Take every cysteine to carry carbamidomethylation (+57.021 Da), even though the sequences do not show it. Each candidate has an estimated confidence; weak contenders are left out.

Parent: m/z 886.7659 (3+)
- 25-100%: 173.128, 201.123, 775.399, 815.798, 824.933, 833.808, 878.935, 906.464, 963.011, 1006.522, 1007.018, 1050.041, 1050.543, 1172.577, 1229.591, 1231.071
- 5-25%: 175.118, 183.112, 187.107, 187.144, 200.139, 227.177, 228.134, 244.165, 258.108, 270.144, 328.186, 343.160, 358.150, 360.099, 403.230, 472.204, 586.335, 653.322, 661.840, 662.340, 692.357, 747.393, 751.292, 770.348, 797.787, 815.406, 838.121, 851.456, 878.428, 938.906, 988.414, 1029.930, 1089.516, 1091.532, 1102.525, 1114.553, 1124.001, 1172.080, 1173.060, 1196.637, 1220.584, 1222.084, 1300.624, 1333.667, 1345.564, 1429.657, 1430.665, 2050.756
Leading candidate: TVDDESSIYVGGLPYSATEETLRR (good, 90%)
Molecular formula: C114H180N30O43
Monoisotopic mass: 2657.2821 Da
Bonds covered: 11 of 23
Assigned peaks:
906.464 → y16^2
1229.591 → y22^2
173.128 → a2
775.399 → y14^2
1050.543 → y19^2+i
1007.018 → y18^2+i
824.933 → y15^2
201.123 → b2
1006.522 → y18^2
963.011 → y17^2
1050.041 → y19^2
1172.577 → y21^2+i
1220.584 → y22-H2O^2
1114.553 → y20^2
1172.080 → y21^2
662.340 → y11^2+i
228.134 → int. GGL
175.118 → y1
661.840 → y11^2
653.322 → y11-NH3^2
183.112 → b2-H2O

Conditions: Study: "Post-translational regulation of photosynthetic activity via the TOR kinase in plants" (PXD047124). Origin (species): Nicotiana benthamiana. Conditions of this sample: material: leaf. The protease used was trypsin. Acquisition: HCD on Q Exactive.